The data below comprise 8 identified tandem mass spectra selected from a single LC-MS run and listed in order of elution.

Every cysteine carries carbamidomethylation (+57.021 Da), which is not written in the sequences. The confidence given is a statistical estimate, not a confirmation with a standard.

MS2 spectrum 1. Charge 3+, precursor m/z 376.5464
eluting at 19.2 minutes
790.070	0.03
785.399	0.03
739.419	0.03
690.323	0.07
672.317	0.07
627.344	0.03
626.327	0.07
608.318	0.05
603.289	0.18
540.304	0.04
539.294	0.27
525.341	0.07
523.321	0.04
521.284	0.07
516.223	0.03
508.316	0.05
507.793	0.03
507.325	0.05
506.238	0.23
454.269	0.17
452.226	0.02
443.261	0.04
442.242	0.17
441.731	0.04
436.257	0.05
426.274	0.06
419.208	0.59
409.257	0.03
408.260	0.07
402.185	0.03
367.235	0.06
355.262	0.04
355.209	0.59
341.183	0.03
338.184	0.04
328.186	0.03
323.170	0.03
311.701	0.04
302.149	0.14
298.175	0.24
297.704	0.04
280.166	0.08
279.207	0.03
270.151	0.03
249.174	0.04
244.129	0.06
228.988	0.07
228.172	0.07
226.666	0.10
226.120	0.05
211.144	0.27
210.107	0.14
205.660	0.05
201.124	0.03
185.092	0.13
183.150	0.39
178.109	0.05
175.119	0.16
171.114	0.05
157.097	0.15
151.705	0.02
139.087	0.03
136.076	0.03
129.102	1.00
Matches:
1. VKPLSPSPM[Oxidation]R 0.98
Assigned peaks: 157.097: SP-CO internal, 175.119: y1, 178.109: y3-CH4SO 2+, 185.092: SP internal, 201.124: LS internal, 210.107: y3 2+, 211.144: b2-NH3, 228.172: b2, 270.151: y5-CH4SO 2+, 280.166: PLS-H2O internal, 298.175: PLS internal, 302.149: y5 2+, 311.701: b6 2+, 355.209: y3-CH4SO, 402.185: y3-NH3, 419.208: y3, 426.274: KPLS internal, 441.731: y8-H2O 2+, 442.242: y4-CH4SO, 506.238: y4, 507.325: b5-H2O, 508.316: b5-NH3, 525.341: b5, 539.294: y5-CH4SO, 603.289: y5, 626.327: y6-CH4SO, 672.317: y6-H2O, 690.323: y6, 785.399: y7-H2O

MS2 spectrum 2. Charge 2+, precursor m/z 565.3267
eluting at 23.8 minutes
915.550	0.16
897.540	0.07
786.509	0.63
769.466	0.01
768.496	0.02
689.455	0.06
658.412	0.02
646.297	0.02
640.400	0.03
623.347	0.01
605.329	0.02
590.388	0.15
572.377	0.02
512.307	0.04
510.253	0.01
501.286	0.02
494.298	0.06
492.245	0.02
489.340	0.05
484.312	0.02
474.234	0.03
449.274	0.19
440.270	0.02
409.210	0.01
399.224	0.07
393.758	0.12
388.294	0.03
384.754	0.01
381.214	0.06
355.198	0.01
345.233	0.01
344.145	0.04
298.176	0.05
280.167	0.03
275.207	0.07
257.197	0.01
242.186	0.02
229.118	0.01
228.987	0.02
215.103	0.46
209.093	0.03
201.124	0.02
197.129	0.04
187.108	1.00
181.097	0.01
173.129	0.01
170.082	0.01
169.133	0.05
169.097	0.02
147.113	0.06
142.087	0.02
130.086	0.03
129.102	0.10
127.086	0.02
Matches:
1. DVEPVTTIKK 0.99
Assigned peaks: 129.102: y1-H2O, 130.086: y1-NH3, 147.113: y1, 169.133: PV-CO internal, 173.129: VT-CO internal, 187.108: a2, 197.129: PV internal, 201.124: VT internal, 215.103: b2, 229.118: VE internal, 242.186: IK internal, 257.197: y2-H2O, 275.207: y2, 280.167: PVT-H2O internal, 298.176: PVT internal, 344.145: b3, 345.233: y6 2+, 384.754: y7-H2O 2+, 388.294: y3, 393.758: y7 2+, 399.224: PVTT internal, 449.274: y8-H2O 2+, 489.340: y4, 512.307: PVTTI internal, 572.377: y5-H2O, 590.388: y5, 640.400: PVTTIK internal, 689.455: y6, 768.496: y7-H2O, 786.509: y7, 897.540: y8-H2O, 915.550: y8

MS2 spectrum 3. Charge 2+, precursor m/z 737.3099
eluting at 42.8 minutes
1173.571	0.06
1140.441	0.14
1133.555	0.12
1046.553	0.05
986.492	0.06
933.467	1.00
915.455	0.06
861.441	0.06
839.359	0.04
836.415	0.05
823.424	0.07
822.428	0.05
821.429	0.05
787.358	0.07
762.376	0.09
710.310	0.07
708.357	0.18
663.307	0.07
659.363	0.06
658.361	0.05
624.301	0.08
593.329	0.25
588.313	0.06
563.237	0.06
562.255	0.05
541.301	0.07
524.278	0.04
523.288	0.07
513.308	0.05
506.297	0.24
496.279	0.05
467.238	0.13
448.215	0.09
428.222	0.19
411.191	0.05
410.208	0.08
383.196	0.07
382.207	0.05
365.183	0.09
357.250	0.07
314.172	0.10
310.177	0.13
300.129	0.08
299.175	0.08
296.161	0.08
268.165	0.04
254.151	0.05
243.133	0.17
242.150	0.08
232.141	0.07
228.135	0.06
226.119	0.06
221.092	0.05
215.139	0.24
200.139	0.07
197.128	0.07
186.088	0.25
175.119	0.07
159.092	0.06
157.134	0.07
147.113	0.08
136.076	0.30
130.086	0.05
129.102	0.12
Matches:
1. YGIGDEEFDSEGR 0.90
Assigned peaks: 136.076: imm. Y, 175.119: y1, 221.092: b2, 232.141: y2, 448.215: y4, 563.237: y5, 710.310: y6, 839.359: y7, 1140.441: y10

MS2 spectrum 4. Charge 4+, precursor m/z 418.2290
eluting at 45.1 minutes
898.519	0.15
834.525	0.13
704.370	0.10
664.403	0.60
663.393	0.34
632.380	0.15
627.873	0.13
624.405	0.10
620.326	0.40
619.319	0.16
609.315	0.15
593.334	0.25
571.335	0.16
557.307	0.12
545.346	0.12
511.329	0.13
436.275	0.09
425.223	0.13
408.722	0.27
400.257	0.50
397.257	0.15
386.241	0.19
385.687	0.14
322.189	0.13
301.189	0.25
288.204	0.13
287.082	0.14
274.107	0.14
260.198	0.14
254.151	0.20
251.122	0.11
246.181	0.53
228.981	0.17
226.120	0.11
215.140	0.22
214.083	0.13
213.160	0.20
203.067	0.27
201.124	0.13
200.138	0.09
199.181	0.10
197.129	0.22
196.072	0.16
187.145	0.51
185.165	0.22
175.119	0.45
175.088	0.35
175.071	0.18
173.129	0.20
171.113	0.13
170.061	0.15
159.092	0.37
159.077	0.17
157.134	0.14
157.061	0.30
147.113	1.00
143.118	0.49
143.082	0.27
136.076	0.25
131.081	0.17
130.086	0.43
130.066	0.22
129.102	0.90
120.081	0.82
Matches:
1. AASDALDKGLM[Oxidation]AIHIK 0.99
Assigned peaks: 129.102: y1-H2O, 130.086: y1-NH3, 143.082: b2, 147.113: y1, 260.198: y2, 397.257: y3, 557.307: parent 3+, 627.873: y11 2+, 663.393: y12 2+, 834.525: y8-CH4SO, 898.519: y8

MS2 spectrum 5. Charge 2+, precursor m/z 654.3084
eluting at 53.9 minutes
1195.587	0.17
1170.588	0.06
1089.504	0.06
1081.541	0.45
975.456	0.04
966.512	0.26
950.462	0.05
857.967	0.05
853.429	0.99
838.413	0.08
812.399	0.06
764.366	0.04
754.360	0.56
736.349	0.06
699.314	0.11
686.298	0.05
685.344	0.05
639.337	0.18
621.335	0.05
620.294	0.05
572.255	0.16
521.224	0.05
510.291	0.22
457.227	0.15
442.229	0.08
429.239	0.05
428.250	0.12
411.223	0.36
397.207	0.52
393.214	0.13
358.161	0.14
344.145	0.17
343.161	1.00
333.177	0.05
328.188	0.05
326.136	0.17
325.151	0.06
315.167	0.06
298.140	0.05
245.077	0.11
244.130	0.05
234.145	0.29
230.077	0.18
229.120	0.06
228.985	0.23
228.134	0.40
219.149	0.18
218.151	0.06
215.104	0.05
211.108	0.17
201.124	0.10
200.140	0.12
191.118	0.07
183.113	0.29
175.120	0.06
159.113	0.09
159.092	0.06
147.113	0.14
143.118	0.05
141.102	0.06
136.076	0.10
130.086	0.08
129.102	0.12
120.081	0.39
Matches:
1. FANYLYEMTR 0.99
Assigned peaks: 120.081: imm. F, 136.076: imm. Y, 175.120: y1, 191.118: a2, 699.314: y5, 754.360: b6-H2O, 812.399: y6, 975.456: y7, 1089.504: y8

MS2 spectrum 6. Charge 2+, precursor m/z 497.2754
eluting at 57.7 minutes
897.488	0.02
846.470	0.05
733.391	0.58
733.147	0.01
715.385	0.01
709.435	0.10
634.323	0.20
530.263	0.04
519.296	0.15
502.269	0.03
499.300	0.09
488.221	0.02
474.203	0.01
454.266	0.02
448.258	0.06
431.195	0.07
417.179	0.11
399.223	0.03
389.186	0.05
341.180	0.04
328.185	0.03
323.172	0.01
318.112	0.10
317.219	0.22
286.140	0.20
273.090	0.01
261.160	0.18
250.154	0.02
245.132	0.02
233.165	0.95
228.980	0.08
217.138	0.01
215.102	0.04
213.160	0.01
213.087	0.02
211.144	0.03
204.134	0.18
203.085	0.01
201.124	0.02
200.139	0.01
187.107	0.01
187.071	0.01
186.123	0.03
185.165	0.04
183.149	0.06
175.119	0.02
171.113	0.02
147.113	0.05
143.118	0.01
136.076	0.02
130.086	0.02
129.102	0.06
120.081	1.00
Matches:
1. FIVDAMLGK 0.99
Assigned peaks: 120.081: imm. F, 129.102: y1-H2O, 130.086: y1-NH3, 143.118: LG-CO internal, 147.113: y1, 171.113: LG internal, 185.165: IV-CO internal, 186.123: y2-H2O, 187.071: DA internal, 187.107: y2-NH3, 203.085: AM internal, 204.134: y2, 213.160: IV internal, 215.102: VD internal, 217.138: ML-CO internal, 233.165: a2, 245.132: ML internal, 261.160: b2, 286.140: VDA internal, 317.219: y3, 318.112: DAM internal, 328.185: IVD internal, 399.223: IVDA internal, 417.179: VDAM internal, 431.195: DAML internal, 448.258: y4, 502.269: y5-NH3, 519.296: y5, 634.323: y6, 715.385: y7-H2O, 733.391: y7, 846.470: y8

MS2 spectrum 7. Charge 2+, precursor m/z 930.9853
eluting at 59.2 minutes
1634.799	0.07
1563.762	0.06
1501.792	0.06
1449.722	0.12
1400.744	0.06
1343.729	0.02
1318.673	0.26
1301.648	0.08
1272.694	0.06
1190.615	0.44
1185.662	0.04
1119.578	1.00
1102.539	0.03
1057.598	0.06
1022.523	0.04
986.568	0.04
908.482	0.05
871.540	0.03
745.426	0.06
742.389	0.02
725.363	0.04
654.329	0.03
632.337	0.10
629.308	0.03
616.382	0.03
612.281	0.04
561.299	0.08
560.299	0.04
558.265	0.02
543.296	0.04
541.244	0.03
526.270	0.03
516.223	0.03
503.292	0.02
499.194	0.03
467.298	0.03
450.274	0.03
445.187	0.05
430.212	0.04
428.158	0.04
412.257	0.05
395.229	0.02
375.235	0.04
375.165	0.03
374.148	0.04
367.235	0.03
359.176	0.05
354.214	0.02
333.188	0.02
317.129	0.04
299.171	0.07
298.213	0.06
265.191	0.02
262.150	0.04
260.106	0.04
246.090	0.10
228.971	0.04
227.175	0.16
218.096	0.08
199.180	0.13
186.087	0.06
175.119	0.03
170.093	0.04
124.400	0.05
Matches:
1. ILANMQAPNYLAGEISR 0.99
Assigned peaks: 175.119: y1, 186.087: AN internal, 199.180: a2, 227.175: b2, 260.106: MQ internal, 262.150: y2, 298.213: b3, 299.171: LAN internal, 317.129: ANM internal, 374.148: NMQ internal, 375.165: PNY internal, 375.235: y3, 395.229: b4-NH3, 412.257: b4, 430.212: LANM internal, 445.187: ANMQ internal, 526.270: b5-NH3, 543.296: b5, 560.299: y10 2+, 561.299: y5, 632.337: y6, 654.329: b6-NH3, 725.363: y13 2+, 742.389: b7, 745.426: y7, 908.482: y8, 1022.523: y9, 1102.539: y10-NH3, 1119.578: y10, 1190.615: y11, 1301.648: y12-NH3, 1318.673: y12, 1449.722: y13, 1563.762: y14, 1634.799: y15
Likely interfering peptide: NMITGASQADAAILAVSAR/2 at m/z 930.49, with 246.090: b2, 333.188: y3, 359.176: b3, 503.292: y5, 616.382: y6, 871.540: y9, 986.568: y10, 1057.598: y11, 1185.662: y12, 1272.694: y13, 1343.729: y14, 1400.744: y15, 1501.792: y16

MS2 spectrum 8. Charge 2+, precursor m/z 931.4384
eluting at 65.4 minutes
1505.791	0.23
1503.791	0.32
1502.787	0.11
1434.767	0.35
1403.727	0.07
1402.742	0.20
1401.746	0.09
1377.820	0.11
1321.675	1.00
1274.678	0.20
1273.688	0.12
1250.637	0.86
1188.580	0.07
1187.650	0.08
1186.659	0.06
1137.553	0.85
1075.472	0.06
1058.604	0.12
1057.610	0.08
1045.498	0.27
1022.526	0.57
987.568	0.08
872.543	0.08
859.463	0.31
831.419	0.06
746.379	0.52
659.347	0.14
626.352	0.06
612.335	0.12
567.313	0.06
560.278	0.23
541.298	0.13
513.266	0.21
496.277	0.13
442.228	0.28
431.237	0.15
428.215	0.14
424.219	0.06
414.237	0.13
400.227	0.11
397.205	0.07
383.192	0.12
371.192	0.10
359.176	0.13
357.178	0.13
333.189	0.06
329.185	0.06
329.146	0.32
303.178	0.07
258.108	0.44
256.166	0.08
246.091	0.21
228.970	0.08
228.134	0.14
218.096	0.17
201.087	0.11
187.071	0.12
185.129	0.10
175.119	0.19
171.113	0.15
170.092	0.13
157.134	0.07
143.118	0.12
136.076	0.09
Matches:
1. VVDGADLM[Oxidation]PEDIVDMAR 0.90
Assigned peaks: 175.119: y1, 371.192: b4, 414.237: a5, 424.219: b5-H2O, 442.228: b5, 1045.498: y9
Likely interfering peptide: VAGEALALDYLSVEQQR/2 at m/z 931.48, with 171.113: b2, 228.134: b3, 303.178: y2, 357.178: b4, 428.215: b5, 431.237: y3, 541.298: b6, 560.278: y4, 612.335: b7, 659.347: y5, 746.379: y6, 859.463: y7, 1022.526: y8, 1137.553: y9, 1250.637: y10, 1321.675: y11, 1434.767: y12, 1505.791: y13

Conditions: Recorded for this sample: organism: Metallosphaera javensis; material: whole cells; treatment: none (host monoculture). Digest: trypsin. Setup: Orbitrap Exploris 480, HCD.